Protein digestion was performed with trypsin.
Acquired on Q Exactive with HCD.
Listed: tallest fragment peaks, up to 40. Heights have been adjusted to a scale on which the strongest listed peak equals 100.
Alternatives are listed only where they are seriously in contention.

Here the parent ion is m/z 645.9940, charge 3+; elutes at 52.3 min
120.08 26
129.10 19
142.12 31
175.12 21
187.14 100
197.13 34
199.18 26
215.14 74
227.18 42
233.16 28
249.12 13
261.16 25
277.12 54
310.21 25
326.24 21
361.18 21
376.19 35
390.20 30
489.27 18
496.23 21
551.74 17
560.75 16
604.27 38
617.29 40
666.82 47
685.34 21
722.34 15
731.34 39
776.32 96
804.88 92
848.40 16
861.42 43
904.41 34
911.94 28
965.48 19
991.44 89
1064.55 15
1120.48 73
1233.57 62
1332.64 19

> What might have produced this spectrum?
ITIFEVLESKGDNEGER
Probability correct: 0.99

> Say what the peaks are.
120.08 F immonium, 175.12 y1, 187.14 a2, 197.13 b2-H2O, 215.14 b2, 233.16 int IF-CO, 249.12 int FE-CO, 261.16 int IF, 277.12 int FE, 310.21 b3-H2O, 361.18 y3, 376.19 int FEV, 390.20 int IFE, 489.27 int IFEV, 496.23 y9^2, 551.74 y10-H2O^2, 560.75 y10^2, 604.27 y5, 617.29 y11^2, 666.82 y12^2, 722.34 y13-H2O^2, 731.34 y13^2, 776.32 y7, 804.88 y14^2, 861.42 y15^2, 904.41 y8, 911.94 y16^2, 991.44 y9, 1120.48 y10, 1233.57 y11, 1332.64 y12

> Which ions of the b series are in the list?
b2.

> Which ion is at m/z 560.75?
You are looking at y10^2 at m/z 560.75, which corresponds to the last 10 residues (ESKGDNEGER), charge 2+.

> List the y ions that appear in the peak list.
y1, y3, y5, y7, y8, y9, y10, y11, y12, y13, y14, y15 and y16.

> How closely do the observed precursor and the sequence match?
Against the calculated m/z of 645.9935, the error is +0.8 ppm.